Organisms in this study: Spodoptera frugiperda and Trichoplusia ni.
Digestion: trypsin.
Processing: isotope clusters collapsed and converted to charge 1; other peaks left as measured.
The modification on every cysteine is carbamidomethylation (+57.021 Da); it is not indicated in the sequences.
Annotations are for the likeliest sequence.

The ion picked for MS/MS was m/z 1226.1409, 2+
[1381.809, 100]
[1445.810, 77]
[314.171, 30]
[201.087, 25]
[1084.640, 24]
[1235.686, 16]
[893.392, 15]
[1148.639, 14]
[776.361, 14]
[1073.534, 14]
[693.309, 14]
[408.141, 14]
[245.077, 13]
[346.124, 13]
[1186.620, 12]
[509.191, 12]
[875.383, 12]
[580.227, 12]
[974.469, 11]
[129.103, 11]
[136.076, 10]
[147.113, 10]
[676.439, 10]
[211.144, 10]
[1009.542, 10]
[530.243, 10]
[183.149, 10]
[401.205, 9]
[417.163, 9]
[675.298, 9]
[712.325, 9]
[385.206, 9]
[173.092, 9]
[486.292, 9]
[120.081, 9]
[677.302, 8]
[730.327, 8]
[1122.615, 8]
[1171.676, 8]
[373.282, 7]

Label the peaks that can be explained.
1381.809 = y13-CH4SO, 1445.810 = y13, 314.171 = b3, 201.087 = b2, 1084.640 = y10-CH4SO, 893.392 = b8, 1148.639 = y10, 408.141 = internal DEY, 245.077 = internal DE, 346.124 = internal TDE, 509.191 = internal TDEY, 875.383 = b8-H2O, 129.103 = y1-H2O, 136.076 = imm. Y, 147.113 = y1, 676.439 = y6, 211.144 = internal IP, 183.149 = internal IP-CO, 401.205 = internal LATD, 417.163 = internal ATDE, 385.206 = b4, 173.092 = a2, 120.081 = imm. F, 730.327 = b7, 1171.676 = y11-CH4SO, 373.282 = y3

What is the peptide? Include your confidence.
AELATDEYIPLSPVM(+15.99)EGFVILK (0.99)

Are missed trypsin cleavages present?
There are none.

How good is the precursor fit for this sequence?
Referenced to the computed m/z of 1226.1400, the error is +0.7 ppm.

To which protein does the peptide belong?
26S proteasome non-ATPase regulatory subunit 2 (LOC118269022, A0A2H1VIA1, Spodoptera frugiperda), residues 899 to 920 (not unique: other genes encoding it, 1).